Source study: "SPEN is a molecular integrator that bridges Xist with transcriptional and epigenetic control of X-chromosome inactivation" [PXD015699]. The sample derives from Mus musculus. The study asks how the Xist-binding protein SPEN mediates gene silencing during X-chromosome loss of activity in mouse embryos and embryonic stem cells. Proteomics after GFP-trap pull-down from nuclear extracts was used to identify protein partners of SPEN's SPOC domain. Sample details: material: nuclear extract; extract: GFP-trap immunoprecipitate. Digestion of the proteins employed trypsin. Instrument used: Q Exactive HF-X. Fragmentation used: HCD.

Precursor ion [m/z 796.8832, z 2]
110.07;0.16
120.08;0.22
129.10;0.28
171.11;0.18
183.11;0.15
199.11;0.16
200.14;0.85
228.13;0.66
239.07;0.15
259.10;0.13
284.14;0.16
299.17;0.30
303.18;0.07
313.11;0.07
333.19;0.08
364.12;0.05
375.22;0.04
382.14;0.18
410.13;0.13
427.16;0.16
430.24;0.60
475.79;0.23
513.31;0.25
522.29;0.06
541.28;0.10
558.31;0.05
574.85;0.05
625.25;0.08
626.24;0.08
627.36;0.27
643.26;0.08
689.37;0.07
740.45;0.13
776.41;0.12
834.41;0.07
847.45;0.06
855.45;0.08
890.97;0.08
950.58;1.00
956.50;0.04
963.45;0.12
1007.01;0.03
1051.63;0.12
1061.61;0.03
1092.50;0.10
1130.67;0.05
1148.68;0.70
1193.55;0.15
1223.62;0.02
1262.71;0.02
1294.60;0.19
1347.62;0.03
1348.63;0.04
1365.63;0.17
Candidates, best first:
1. NLATTEEEFQPWK (confident)
Mods: none | Elemental formula: C72H105N17O24 | Mass error: +0.0 ppm | Matched intensity: 42% | Bonds covered: 9 of 12 | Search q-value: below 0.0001
Marked peaks:
  120.08 imm(F)
  129.10 y1-H2O
  200.14 a2
  228.13 b2
  299.17 b3
  333.19 y2
  430.24 y3
  541.28 y4-NH3
  558.31 y4
  834.41 y6
  963.45 y7
  1092.50 y8
  1193.55 y9
  1294.60 y10
  1347.62 y11-H2O
  1348.63 y11-H2O 13C
  1365.63 y11